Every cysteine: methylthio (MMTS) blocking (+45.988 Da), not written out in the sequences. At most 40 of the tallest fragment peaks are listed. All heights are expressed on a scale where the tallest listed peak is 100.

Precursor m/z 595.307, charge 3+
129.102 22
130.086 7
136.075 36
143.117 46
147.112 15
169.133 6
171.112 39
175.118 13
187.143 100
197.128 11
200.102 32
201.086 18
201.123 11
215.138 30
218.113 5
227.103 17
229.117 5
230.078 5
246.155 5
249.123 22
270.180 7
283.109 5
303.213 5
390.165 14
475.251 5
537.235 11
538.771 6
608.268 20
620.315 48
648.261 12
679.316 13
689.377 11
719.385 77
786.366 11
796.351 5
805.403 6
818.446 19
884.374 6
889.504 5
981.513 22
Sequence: AVVASDIM[Oxidation]YVVGQYPR - 90%
Modifications: oxidation on M8; Monoisotopic mass: 1782.8975 Da; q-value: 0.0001; Source protein: Exportin-1 (CRM1, P30822); Residues: 549-564; Taxon: Saccharomyces cerevisiae
Annotation: 175.118 [y1+] | 620.315 [y5+] | 719.385 [y6+] | 818.446 [y7+] | 981.513 [y8+] | 171.112 [b2+] | 270.180 [b3+] | 143.117 [a2+] | 201.123 [int. DI-CO] | 229.117 [int. DI] | 136.075 [Y immonium]

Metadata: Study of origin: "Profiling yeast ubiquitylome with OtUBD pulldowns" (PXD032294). Taxon: Saccharomyces cerevisiae. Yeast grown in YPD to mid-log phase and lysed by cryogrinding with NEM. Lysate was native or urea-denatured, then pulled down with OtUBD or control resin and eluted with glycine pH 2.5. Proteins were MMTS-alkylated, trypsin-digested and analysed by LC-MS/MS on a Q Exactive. Experimental condition: material: whole cell lysate, affinity pulldown eluate; medium: YPD; time: mid-exponential phase. The sample was digested using trypsin. Instrument of acquisition: Q Exactive.